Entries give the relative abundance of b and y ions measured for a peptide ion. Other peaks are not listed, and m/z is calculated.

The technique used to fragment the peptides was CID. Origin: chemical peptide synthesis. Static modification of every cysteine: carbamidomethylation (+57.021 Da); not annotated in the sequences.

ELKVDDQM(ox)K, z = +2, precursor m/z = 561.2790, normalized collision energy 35
243.134	9	b2
269.121	3	y4 2+
294.148	3	y2
326.634	3	y5 2+
350.679	3	b6 2+
371.229	7	b3
376.168	4	y6 2+
414.709	3	b7 2+
422.207	33	y3
440.216	43	y7 2+
470.297	10	b4
488.226	9	b8 2+
496.758	100	y8 2+
537.234	31	y4
585.324	16	b5
652.261	25	y5
700.351	39	b6
751.329	27	y6
828.410	3	b7
879.424	13	y7
975.445	34	b8
992.508	12	y8

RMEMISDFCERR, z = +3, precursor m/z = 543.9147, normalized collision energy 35
166.114	14	y2 2+
175.119	6	y1
230.635	1	y3 2+
288.149	1	b2
310.650	2	y4 2+
331.220	7	y2
374.678	2	b6 2+
384.185	100	y5 2+
417.191	7	b3
441.698	2	y6 2+
460.263	3	y3
485.214	2	y7 2+
548.232	4	b4
607.276	8	y9 2+
620.293	1	y4
661.316	6	b5
671.798	4	y10 2+
728.312	17	b11 2+
737.318	24	y11 2+
748.348	3	b6
767.362	2	y5
863.375	61	b7
1010.443	1	b8
1299.517	11	b10

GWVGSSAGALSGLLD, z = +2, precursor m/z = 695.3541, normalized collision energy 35
244.108	11	b2
247.129	33	y2
343.176	11	b3
417.234	44	y4
487.230	22	b5
504.266	28	y5
574.262	100	b6
617.350	44	y6
645.299	39	b7
688.388	72	y7
745.409	17	y8
773.358	22	b9
816.446	17	y9
886.442	28	b10
903.478	22	y10
973.474	11	b11
990.510	11	y11
1047.532	50	y12
1143.579	44	b13
1146.600	33	y13

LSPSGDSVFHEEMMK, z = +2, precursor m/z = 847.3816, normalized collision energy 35
409.194	2	y3
538.236	3	y4
655.281	2	y11 2+
667.279	3	y5
698.797	3	y12 2+
708.809	1	b13 2+
743.357	1	b8
747.324	100	y13 2+
774.329	3	b14 2+
790.840	9	y14 2+
804.338	7	y6
890.425	1	b9
951.406	10	y7
1027.484	2	b10
1050.475	2	y8
1137.507	7	y9
1156.527	2	b11
1252.534	2	y10
1285.570	2	b12
1309.555	2	y11
1416.610	2	b13
1493.640	2	y13
1547.651	2	b14

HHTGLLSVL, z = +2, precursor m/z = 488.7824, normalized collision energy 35
231.170	23	y2
275.125	5	b2
318.202	14	y3
330.185	18	b6 2+
373.701	55	b7 2+
423.235	100	b8 2+
431.286	9	y4
546.278	23	b5
659.362	50	b6
746.394	50	b7
845.463	27	b8

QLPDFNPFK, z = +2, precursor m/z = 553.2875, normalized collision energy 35
242.150	13	b2
391.234	8	y3
432.716	100	y7 2+
505.277	11	y4
652.345	3	y5
767.372	3	y6
864.425	66	y7

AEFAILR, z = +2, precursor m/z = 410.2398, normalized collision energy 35
175.119	3	y1
201.087	42	b2
288.203	10	y2
310.200	13	y5 2+
348.155	15	b3
374.721	3	y6 2+
401.287	55	y3
419.193	6	b4
472.324	24	y4
532.277	11	b5
619.393	100	y5
645.361	4	b6

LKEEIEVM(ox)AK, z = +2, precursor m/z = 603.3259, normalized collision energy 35
218.150	2	y2
242.186	18	b2
353.694	3	y6 2+
365.185	7	y3
371.229	13	b3
464.254	13	y4
482.736	4	y8 2+
500.271	7	b4
546.784	38	y9 2+
593.296	19	y5
613.356	6	b5
706.380	22	y6
742.398	6	b6
835.423	30	y7
841.467	5	b7
964.466	100	y8
988.502	3	b8
1059.539	4	b9